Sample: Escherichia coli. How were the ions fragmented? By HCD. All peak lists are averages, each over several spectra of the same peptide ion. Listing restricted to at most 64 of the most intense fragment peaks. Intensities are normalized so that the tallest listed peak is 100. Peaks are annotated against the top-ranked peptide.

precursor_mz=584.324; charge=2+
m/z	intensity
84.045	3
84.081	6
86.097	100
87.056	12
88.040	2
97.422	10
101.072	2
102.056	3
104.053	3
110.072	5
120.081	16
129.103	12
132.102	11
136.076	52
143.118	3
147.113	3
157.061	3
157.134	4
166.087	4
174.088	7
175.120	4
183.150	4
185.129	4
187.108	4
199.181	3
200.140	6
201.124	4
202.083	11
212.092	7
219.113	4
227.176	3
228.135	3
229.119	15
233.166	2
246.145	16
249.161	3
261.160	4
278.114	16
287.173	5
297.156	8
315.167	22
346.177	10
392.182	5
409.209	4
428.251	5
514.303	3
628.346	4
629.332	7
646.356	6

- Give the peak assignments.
  132.10 -> y1 +I, 246.15 -> y2 +N, 409.21 -> y3 +Y, 202.08 -> b2 +NS, 315.17 -> b3 +L, 428.25 -> b4 +L, 646.36 -> b6 +FA, 228.14 -> y2-H2O, 229.12 -> y2-NH3, 392.18 -> y3-NH3, 297.16 -> b3-H2O, 628.35 -> b6-H2O, 629.33 -> b6-NH3, 87.06 -> a1, 174.09 -> a2, 287.17 -> a3, 157.13 -> AI-CO internal, 185.13 -> AI internal, 199.18 -> LL-CO internal, 201.12 -> SL internal, 219.11 -> FA internal, 227.18 -> LL internal, 233.17 -> LF-CO internal, 261.16 -> LF internal, 278.11 -> YN internal, 86.10 -> immonium L/I, 120.08 -> immonium F, 136.08 -> immonium Y

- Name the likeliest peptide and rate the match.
  NSLLFAIYNI, 99%

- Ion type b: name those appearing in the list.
  b2, b3, b4 and b6.

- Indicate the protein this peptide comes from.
  Uncharacterized protein YciY (yciY, A5A613), residues 48 to 57.

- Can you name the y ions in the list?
  y1, y2 and y3.

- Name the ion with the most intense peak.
  Ion immonium L/I is the peak at m/z 86.097: the immonium ion of leucine or isoleucine.